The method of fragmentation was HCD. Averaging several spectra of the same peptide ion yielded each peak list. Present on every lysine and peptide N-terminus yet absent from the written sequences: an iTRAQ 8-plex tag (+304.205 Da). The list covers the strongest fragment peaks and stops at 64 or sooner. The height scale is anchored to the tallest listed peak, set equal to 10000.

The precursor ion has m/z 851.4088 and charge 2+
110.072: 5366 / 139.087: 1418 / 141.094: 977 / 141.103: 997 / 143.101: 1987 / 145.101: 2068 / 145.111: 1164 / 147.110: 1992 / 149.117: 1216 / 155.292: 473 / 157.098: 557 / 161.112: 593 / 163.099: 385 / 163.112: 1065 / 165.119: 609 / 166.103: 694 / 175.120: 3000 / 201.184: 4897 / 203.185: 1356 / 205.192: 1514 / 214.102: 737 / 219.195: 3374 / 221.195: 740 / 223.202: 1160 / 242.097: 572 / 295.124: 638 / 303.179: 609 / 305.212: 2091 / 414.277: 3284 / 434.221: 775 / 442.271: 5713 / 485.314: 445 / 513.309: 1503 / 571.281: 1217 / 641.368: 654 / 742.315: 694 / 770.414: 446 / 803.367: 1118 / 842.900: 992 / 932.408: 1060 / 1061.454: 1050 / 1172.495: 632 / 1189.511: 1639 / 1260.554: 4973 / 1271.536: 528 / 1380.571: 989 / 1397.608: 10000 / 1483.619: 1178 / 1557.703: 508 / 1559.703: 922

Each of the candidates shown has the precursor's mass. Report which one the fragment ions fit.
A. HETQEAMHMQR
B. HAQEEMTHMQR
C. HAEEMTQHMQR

B = HAQEEMTHMQR. b and y ion matches: 6 for A, 13 for B and 8 for C.

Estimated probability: 99%
Annotation:
ion	m/z
y1	175.120
y2	303.179
y3	434.221
y4	571.281
y6	803.367
y7	932.408
y8	1061.454
y9	1189.511
y10	1260.554
b1	442.271
b2	513.309
b3	641.368
b4	770.414
y9-17	1172.495
a1	414.277
a2	485.314
p-17^2	842.900
imm H	110.072
whole tag	305.212